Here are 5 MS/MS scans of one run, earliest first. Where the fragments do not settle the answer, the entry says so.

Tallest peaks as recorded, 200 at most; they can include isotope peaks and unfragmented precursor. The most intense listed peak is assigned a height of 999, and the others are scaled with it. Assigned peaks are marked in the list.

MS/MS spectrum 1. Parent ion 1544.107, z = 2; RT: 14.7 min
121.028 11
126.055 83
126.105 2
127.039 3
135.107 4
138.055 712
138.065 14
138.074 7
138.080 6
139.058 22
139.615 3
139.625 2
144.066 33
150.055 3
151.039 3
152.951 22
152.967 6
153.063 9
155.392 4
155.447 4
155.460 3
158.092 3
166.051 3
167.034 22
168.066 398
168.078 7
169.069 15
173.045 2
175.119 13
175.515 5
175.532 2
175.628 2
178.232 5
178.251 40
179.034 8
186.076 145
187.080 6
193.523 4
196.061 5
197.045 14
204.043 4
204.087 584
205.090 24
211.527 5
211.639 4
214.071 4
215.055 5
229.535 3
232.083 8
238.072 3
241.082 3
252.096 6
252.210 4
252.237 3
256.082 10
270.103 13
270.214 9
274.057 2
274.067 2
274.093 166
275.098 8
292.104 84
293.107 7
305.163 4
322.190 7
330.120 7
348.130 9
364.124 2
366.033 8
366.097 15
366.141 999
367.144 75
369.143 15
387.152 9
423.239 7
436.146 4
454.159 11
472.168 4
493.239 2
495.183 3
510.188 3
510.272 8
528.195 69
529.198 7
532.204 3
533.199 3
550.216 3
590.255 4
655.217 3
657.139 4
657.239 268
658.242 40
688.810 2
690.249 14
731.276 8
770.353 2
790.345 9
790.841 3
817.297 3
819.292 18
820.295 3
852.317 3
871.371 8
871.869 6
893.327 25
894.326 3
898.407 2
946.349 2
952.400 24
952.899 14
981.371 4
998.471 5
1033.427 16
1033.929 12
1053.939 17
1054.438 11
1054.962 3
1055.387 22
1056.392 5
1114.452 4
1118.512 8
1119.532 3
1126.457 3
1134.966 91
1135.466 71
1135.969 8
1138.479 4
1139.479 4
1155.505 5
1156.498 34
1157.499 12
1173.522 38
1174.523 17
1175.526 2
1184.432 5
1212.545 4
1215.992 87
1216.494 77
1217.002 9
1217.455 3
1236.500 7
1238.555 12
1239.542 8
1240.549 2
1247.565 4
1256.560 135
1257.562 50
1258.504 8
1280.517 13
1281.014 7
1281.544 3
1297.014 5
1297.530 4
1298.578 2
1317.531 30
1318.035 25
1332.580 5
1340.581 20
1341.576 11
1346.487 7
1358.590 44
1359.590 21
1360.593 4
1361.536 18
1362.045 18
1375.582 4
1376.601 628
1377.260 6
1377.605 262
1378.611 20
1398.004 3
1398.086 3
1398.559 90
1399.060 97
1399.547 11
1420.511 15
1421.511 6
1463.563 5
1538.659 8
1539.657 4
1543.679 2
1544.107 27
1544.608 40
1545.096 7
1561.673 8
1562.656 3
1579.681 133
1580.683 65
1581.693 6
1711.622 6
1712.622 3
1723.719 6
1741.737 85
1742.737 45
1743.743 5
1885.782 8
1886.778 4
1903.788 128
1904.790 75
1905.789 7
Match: unidentified

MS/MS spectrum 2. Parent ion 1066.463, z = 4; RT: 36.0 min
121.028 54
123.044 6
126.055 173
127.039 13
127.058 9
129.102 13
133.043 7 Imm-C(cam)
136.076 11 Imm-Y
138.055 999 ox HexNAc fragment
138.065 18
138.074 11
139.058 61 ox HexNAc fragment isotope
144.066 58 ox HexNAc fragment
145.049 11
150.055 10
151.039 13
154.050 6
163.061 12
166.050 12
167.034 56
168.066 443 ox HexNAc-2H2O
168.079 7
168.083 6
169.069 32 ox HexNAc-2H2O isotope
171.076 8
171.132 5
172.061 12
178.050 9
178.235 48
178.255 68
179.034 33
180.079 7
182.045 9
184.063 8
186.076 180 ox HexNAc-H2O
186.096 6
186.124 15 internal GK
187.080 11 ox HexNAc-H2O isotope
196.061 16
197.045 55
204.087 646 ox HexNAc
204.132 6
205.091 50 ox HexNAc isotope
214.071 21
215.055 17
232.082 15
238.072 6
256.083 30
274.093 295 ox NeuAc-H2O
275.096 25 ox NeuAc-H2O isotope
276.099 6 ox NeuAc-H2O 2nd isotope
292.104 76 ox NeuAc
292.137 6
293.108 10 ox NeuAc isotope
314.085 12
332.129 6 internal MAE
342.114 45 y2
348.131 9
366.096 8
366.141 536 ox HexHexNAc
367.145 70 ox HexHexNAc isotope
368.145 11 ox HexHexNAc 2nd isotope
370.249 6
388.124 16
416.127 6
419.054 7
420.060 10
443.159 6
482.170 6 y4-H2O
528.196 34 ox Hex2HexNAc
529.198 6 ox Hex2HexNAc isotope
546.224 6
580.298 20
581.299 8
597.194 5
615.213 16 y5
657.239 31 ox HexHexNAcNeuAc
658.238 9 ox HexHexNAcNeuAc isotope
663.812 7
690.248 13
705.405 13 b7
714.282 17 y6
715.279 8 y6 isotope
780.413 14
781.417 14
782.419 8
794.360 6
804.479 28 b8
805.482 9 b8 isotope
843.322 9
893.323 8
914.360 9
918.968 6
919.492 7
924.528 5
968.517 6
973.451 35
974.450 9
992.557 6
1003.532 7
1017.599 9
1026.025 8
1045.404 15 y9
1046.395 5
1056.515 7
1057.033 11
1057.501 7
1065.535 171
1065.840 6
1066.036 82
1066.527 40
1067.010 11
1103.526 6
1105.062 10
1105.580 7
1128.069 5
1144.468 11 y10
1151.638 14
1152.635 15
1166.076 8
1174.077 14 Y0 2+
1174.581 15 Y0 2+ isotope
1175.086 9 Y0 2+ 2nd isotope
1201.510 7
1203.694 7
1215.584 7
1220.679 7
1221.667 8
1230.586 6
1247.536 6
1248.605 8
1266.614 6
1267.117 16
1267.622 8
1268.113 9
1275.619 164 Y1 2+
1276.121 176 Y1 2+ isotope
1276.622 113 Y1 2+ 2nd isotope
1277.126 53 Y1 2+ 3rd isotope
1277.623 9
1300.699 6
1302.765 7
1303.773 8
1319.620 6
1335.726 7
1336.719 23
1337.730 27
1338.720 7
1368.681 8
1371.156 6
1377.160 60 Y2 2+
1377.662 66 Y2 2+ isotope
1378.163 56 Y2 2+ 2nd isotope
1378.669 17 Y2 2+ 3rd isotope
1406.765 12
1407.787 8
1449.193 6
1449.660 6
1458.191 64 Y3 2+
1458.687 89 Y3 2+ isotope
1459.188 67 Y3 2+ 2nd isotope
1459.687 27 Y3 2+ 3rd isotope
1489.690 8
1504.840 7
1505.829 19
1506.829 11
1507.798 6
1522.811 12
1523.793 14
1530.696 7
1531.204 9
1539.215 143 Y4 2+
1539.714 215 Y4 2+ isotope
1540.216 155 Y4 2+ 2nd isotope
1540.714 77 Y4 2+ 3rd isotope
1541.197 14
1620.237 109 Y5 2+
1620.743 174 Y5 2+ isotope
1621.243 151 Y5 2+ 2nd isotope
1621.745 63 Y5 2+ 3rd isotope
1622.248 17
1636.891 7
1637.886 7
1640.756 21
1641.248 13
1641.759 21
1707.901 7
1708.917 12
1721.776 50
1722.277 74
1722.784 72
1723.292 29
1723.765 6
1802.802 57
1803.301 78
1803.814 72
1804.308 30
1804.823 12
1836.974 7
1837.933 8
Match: LAGKPTHVN(HexNAc4Hex5NeuAc1)VSVVMAEVDGTC(cam)Y via the M+2 peak
Certainty: 0.90
Explained intensity: 70%
Order not shown by the fragments: L1-H7, N9-V12, M14-E16, D18-T20, C21-Y22

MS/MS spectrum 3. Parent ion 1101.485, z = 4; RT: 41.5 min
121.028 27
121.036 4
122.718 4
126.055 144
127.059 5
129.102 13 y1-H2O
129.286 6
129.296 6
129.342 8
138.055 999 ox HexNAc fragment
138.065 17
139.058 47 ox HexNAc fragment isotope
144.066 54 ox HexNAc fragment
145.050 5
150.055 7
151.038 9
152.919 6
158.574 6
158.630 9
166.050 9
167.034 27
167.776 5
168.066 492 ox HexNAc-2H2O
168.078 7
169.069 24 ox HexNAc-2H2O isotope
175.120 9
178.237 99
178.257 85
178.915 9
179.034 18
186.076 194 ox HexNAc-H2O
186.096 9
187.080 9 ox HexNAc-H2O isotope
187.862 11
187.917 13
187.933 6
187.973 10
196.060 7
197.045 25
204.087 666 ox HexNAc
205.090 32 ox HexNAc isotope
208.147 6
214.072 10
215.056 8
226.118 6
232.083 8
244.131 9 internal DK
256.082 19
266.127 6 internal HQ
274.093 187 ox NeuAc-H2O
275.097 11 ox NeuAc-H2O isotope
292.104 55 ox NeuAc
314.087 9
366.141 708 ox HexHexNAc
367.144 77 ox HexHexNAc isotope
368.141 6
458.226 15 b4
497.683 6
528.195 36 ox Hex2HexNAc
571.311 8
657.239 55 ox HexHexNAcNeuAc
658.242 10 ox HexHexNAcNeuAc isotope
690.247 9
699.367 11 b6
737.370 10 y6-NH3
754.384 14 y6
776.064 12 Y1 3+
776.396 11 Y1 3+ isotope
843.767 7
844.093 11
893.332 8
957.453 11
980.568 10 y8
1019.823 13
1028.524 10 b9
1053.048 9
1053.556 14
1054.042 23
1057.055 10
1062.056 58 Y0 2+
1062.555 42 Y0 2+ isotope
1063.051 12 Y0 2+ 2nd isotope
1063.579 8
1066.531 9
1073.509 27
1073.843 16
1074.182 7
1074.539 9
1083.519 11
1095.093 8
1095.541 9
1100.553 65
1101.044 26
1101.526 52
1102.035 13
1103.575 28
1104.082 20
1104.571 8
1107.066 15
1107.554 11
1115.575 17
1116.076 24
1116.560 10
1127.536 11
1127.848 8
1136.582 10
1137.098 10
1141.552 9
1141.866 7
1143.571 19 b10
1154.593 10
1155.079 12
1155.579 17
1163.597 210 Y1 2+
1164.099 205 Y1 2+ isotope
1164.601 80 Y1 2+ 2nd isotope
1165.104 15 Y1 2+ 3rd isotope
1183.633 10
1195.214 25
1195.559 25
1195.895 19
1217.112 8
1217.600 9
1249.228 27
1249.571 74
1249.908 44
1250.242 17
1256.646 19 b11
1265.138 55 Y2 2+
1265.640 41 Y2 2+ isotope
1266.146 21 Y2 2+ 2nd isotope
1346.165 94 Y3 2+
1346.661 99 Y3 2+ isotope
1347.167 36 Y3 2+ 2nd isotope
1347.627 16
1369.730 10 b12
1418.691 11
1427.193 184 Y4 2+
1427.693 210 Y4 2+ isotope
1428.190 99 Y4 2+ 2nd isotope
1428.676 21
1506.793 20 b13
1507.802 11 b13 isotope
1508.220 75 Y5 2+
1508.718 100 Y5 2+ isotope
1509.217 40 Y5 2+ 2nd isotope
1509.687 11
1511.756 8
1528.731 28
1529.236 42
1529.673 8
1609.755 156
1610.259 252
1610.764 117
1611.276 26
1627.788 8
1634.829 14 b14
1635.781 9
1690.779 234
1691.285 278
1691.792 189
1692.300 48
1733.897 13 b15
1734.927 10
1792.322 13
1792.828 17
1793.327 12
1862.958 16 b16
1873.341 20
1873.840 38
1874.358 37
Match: VDKDLQSLEDILHQVEN(HexNAc5Hex6NeuAc1)K via the M+1 peak
Certainty: 0.90
Explained intensity: 64%
Order not shown by the fragments: V1-D4, L5-Q6, S7-E9, N17-K18

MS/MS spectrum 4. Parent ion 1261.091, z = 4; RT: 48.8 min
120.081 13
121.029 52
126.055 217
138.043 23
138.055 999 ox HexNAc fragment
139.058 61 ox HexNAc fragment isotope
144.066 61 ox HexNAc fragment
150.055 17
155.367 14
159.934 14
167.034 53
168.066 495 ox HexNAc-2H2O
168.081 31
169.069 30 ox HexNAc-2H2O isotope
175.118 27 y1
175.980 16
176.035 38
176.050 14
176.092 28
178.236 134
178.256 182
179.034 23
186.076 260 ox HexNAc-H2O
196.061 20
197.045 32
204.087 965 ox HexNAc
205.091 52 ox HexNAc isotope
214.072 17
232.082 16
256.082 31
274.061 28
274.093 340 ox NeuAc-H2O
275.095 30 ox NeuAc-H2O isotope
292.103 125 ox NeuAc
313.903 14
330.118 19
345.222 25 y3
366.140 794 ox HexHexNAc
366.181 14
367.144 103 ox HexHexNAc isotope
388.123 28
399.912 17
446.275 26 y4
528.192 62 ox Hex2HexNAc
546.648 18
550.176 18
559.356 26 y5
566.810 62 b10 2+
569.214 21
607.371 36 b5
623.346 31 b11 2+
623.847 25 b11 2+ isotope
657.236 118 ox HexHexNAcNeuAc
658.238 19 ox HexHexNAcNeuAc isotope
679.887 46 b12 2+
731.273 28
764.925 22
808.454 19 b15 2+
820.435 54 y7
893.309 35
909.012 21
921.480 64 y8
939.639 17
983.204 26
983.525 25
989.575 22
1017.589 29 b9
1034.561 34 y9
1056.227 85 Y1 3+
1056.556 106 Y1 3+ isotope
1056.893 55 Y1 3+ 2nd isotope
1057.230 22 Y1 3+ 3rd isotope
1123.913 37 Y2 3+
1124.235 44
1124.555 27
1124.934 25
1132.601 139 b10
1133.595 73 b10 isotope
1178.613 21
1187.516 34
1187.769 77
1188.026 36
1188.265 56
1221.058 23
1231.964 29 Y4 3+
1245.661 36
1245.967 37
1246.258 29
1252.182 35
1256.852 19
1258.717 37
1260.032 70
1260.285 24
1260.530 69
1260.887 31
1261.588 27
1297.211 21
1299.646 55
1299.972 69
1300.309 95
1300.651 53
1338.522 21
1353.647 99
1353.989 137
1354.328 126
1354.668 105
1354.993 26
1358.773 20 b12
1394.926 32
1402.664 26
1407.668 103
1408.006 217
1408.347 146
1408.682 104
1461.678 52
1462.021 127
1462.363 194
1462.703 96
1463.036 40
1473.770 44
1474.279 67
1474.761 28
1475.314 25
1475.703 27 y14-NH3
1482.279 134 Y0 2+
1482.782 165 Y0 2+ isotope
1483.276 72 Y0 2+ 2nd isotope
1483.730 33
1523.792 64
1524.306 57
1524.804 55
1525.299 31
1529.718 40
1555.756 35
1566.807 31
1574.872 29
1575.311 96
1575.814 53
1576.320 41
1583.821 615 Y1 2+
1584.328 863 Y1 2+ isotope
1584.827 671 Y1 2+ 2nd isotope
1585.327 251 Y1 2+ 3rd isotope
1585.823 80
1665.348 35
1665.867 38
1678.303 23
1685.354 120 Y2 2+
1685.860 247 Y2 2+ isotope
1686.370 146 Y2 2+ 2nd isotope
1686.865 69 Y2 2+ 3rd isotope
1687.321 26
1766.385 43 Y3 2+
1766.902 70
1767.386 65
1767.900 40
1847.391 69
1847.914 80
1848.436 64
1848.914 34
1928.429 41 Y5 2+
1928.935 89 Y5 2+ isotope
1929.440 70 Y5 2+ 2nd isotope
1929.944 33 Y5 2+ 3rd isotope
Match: LSLHRPALEDLLLGSEAN(HexNAc4Hex6NeuAc1)LTC(cam)TLTGLR via the M+2 peak
Certainty: 0.90
Explained intensity: 63%
Order not shown by the fragments: L1-R5, P6-E9, L13-S15, E16-N18, C21-T22, G25-L26

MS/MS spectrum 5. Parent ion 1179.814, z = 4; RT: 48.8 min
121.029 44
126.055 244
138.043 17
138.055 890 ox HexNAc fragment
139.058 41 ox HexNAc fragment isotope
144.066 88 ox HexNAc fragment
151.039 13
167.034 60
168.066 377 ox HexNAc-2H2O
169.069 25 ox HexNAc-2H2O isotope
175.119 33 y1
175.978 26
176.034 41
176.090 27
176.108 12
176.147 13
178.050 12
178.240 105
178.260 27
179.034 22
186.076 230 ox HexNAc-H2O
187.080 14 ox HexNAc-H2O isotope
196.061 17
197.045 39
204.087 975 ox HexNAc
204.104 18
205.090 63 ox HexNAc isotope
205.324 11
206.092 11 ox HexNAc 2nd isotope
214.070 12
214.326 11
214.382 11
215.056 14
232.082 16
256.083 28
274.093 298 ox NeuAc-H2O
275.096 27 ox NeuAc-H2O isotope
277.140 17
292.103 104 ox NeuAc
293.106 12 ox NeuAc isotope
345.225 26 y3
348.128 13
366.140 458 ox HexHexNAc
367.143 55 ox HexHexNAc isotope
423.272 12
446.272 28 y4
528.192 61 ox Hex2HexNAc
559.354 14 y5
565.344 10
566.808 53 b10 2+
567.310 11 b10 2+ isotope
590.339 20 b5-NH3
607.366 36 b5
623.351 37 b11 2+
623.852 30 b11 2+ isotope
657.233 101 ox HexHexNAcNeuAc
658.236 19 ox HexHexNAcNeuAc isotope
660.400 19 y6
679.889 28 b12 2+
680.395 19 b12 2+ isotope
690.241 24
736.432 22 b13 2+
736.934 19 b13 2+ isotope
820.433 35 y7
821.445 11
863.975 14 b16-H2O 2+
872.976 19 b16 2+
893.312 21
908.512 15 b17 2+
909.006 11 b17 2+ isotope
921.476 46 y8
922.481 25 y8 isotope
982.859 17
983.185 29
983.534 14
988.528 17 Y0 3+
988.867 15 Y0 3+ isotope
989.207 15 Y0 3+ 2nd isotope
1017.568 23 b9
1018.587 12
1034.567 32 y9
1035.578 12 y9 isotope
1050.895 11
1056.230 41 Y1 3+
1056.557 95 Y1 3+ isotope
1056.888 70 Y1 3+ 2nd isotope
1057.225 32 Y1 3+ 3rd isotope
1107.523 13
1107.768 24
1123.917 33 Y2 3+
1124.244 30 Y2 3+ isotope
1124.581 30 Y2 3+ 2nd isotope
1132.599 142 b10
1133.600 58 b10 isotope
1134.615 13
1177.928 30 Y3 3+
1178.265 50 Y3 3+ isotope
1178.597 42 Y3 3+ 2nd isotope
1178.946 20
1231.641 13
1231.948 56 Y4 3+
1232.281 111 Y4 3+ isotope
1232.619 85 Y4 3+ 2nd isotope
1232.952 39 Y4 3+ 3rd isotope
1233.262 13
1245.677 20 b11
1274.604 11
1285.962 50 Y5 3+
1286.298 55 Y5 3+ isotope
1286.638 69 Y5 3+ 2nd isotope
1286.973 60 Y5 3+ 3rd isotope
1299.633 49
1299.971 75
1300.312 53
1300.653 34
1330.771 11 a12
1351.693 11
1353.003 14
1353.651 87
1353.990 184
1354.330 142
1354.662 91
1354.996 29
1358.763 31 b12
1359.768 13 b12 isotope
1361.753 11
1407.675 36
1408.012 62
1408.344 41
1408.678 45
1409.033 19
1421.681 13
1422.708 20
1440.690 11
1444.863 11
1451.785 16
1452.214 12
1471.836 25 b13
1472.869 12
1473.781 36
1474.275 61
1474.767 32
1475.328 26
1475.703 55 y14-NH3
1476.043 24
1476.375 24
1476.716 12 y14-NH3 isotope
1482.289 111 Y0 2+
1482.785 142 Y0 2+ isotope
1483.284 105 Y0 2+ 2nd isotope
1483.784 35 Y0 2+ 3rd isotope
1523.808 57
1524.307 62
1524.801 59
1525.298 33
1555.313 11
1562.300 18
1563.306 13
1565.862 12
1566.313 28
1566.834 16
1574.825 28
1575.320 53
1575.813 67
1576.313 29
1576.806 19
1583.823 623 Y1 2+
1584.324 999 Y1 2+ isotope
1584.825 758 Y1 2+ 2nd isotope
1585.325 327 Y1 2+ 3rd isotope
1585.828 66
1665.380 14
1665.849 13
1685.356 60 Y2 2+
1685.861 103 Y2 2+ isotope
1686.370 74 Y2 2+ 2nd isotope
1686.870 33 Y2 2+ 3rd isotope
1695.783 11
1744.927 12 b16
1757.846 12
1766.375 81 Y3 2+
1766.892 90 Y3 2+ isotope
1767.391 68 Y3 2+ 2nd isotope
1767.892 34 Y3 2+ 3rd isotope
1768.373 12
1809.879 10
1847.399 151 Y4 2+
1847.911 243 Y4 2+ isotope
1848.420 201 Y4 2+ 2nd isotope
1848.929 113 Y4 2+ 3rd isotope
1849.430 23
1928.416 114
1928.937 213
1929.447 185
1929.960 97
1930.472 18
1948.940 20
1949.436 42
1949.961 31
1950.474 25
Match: LSLHRPALEDLLLGSEAN(HexNAc4Hex4NeuAc1)LTC(cam)TLTGLR via the M+1 peak
Certainty: 0.90
Explained intensity: 73%
Order not shown by the fragments: L1-R5, P6-E9, G14-E16, G25-L26

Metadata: The origin of the sample is Homo sapiens. The study asks whether site-specific intact N-glycopeptide profiles of plasma immunoglobulin G can tell prostate carcinoma apart from benign prostatic hyperplasia before surgery. Purified plasma IgG from patients in each group was digested, enriched for glycopeptides and analysed by label-free LC-MS/MS, giving subclass- and site-specific quantification. Plasma IgG purified, digested by FASP (DTT reduction, IAA alkylation, trypsin), intact N-glycopeptides enriched with HILIC, label-free LC-MS/MS on Orbitrap Fusion Lumos (52 min gradient); pGlyco 2.0 and MaxQuant analysis. Recorded for this sample: material: blood plasma, purified IgG; clinical group: prostate carcinoma; extract: HILIC N-glycopeptide enrichment. Digestion was done with trypsin. How were the spectra acquired? On Orbitrap Fusion Lumos, using HCD.